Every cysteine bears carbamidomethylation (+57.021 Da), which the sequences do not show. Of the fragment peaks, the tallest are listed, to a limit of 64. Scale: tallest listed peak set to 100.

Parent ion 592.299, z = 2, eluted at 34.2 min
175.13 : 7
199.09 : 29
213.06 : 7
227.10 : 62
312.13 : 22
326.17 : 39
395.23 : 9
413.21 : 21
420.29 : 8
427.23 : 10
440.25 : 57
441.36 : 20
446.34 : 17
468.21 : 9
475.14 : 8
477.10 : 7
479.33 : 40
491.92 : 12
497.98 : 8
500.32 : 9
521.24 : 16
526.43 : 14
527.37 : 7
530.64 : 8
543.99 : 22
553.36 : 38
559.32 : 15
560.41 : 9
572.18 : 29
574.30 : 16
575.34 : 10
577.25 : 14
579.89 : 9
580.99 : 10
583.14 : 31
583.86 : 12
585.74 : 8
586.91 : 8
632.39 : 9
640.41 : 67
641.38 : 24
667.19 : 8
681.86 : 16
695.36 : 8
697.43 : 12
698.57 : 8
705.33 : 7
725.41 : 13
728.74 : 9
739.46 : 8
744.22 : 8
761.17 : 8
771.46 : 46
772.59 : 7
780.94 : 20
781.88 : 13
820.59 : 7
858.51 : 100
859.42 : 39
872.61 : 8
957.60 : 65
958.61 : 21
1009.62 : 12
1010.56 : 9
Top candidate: PEVSMSIQHR
Estimated confidence: 99%
PTMs: none | Theoretical neutral mass: 1182.5815 Da | Explained intensity: 65% | Organism: Cutibacterium granulosum | Neutral mass: 1182.583 Da | Cleavage: one end was not made by the enzyme | Order taken from the database: none
Peak annotations: 858.51: y7 | 640.41: y5 | 957.60: y8 | 227.10: b2 | 440.25: y3 | 771.46: y6 | 479.33: y8^2 | 326.17: b3 | 859.42: y7 13C | 553.36: y4 | 583.14: prec-H2O^2 | 199.09: a2 | 641.38: y5 13C | 543.99: y9^2 | 312.13: y2 | 958.61: y8 13C | 413.21: b4 | 441.36: y3 13C | 1009.62: b9 | 1010.56: b9 13C | 395.23: b4-H2O | 872.61: b8 | 772.59: y6 13C | 175.13: y1

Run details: Derived from Cutibacterium granulosum DSM 20700. Protein cleavage by trypsin. The measurements used Orbitrap Fusion Lumos as the mass spectrometer and CID for fragmentation. Fragment tolerance: 0.5 m/z.